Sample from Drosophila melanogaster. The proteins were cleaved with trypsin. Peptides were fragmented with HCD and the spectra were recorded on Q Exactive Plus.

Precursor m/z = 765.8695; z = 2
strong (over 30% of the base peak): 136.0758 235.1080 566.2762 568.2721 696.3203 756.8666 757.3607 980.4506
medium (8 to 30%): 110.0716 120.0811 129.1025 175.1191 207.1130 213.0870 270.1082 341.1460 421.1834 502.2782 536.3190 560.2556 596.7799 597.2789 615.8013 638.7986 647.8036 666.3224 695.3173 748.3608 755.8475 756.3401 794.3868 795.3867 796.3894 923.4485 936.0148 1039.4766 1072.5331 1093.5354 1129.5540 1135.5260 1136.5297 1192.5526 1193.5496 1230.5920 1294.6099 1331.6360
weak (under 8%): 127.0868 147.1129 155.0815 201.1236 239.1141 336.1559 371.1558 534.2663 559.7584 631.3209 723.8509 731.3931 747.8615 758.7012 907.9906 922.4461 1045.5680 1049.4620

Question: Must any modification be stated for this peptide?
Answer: Yes, modified as follows: N-ethylmaleimide on C6.

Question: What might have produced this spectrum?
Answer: QATHIC[Nethylmaleimide]TDVVYR (confident)

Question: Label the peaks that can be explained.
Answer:
110.0716,H immonium
136.0758,Y immonium
175.1191,y1
239.1141,int TH
421.1834,b4-NH3
534.2663,b5-NH3
536.3190,y4
597.2789,b10++
615.8013,y9++
666.3224,y10++
756.8666,parent-H2O++
757.3607,parent-NH3++
980.4506,y7
1093.5354,y8
1193.5496,b10
1230.5920,y9
1331.6360,y10

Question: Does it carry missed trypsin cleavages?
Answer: No, none.

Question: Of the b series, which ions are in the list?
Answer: b10.